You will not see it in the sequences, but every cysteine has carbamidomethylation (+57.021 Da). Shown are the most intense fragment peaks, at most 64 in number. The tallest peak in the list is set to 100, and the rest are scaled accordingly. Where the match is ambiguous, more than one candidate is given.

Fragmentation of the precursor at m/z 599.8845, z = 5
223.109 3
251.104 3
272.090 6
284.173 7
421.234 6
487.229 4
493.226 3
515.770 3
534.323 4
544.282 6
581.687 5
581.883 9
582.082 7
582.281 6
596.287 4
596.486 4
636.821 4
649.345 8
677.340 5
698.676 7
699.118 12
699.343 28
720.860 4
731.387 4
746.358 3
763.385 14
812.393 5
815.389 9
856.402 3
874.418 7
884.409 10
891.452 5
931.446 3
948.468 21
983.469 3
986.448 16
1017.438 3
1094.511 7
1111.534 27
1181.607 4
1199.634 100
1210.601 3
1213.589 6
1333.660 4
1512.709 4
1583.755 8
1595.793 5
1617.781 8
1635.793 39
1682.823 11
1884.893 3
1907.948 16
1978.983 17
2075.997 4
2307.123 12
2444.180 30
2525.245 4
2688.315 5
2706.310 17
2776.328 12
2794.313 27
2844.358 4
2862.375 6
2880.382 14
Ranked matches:
1. N[Deamidated]SSYVHGGVDASGKPQEAVYGQNDIHHK: probable
Molecular formula: C128H191N39O45; Intensity explained: 54%; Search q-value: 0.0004; Source protein: Ras GTPase-activating protein-binding protein 2 (G3BP2, Q9UN86); Organism: Homo sapiens; Precursor neutral mass: 2994.386 Da
Matched peaks:
1635.79,y14
2444.18,y23
1111.53,y9
948.47,y8
1978.98,y18
2706.31,y25
1907.95,y17
2880.38,y27
763.39,y6
2776.33,y26-NH3
2307.12,y22
884.41,b18-H2O 2+
1617.78,y14-H2O
649.35,y5
874.42,y7-NH3
284.17,y2
1094.51,y9-NH3
698.68,y19 3+
2862.38,y27-H2O
421.23,y3
1213.59,y23-H2O 2+
272.09,b3-H2O
891.45,y7
2688.32,y25-H2O
2525.25,y24-H2O
2076.00,y19-H2O
534.32,y4
596.29,precursor-H2O 5+
487.23,int SYVH
596.49,precursor-NH3 5+
746.36,y6-NH3
1017.44,b10
1884.89,b19
251.10,int SY
931.45,y8-NH3
1210.60,y10
223.11,int SY-CO

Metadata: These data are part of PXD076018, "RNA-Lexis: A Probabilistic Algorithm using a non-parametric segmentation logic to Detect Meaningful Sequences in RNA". Sample species: Homo sapiens. The enzyme used for digestion was trypsin. Measurements were performed with Orbitrap Exploris 480 as the instrument. Processing: isotope clusters collapsed and converted to charge 1; other peaks left as measured.